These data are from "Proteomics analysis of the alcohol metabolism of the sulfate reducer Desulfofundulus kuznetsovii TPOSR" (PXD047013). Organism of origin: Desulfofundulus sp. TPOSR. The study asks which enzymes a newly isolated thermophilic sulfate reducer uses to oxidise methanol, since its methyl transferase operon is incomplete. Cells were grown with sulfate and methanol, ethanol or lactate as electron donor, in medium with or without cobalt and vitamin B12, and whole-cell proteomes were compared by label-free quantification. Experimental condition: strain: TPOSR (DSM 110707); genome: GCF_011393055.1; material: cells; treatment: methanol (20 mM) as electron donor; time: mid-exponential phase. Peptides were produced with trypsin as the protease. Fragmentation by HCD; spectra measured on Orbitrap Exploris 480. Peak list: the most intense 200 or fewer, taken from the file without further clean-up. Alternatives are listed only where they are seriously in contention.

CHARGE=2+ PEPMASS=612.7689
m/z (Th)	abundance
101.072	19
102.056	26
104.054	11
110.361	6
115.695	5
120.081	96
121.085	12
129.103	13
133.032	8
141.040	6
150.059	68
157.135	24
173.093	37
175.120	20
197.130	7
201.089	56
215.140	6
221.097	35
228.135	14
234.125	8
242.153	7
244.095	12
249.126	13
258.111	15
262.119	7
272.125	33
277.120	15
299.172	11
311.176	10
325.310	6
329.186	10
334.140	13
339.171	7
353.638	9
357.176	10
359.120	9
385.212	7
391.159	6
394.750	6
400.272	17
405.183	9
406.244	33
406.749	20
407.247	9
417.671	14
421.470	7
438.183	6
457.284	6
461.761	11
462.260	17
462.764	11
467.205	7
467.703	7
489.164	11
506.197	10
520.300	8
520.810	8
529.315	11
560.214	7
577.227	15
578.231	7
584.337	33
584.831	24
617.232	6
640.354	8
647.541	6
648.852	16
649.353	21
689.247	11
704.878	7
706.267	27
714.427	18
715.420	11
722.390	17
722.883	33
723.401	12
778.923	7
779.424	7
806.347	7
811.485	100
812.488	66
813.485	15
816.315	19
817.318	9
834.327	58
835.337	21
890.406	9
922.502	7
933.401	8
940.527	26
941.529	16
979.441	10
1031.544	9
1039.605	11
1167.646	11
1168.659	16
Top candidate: QDDFAEQVAAM, probability 0.99
Mods: none
Elemental formula: C51H77N13O20S
Calculated mass: 1223.5129 Da
Intensity explained: 33%
Bond coverage: 9 of 10
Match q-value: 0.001
Residues the ladder does not order: Q1-D2
Labelled peaks: [(101.07, "a(1)"), (102.06, "imm E"), (104.05, "imm M"), (120.08, "imm F"), (121.09, "imm F isotope"), (150.06, "y(1)"), (221.10, "y(2)"), (242.15, "internal VAA"), (244.10, "b(2)"), (299.17, "internal QVA"), (334.14, "internal DFA"), (339.17, "internal EQV-H2O"), (357.18, "internal EQV"), (359.12, "b(3)"), (489.16, "b(4)-NH3"), (506.20, "b(4)"), (577.23, "b(5)"), (578.23, "b(5) isotope"), (689.25, "b(6)-NH3"), (706.27, "b(6)"), (816.32, "b(7)-H2O"), (817.32, "b(7)-H2O isotope"), (834.33, "b(7)"), (835.34, "b(7) isotope"), (933.40, "b(8)")]